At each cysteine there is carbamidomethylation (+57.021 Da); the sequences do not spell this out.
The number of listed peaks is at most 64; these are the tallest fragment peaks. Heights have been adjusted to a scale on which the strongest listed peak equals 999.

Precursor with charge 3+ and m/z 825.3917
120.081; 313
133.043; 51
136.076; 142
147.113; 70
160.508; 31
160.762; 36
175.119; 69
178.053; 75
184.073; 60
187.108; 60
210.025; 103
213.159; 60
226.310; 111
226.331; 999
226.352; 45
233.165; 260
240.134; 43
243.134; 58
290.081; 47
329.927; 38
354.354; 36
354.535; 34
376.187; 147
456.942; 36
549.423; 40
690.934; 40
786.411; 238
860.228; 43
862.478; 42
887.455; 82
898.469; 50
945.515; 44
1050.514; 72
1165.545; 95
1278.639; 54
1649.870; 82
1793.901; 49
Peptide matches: {"FIDVSTLCEMLDYTPSPSKDR": "90%"}
Chemical formula: C107H168N26O37S2
Calculated monoisotopic mass: 2473.1505 Da
Mass error: +1.1 ppm
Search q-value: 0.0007
Precursor neutral mass: 2473.153 Da
Order taken from the database: F1-D3, V4-M10, P15-D20
Fragment assignments:
- 120.081: immonium F
- 133.043: immonium C(cam)
- 136.076: immonium Y
- 175.119: y1
- 233.165: a2
- 376.187: b3
- 786.411: y7
- 887.455: y8
- 1050.514: y9
- 1165.545: y10
- 1278.639: y11

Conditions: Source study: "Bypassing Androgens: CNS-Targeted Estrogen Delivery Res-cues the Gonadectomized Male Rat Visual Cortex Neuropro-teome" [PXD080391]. Taxon: Rattus norvegicus. The sample: strain: Brown Norway; material: visual cortex. The peptides result from digestion with trypsin. Measured on Orbitrap Exploris 480.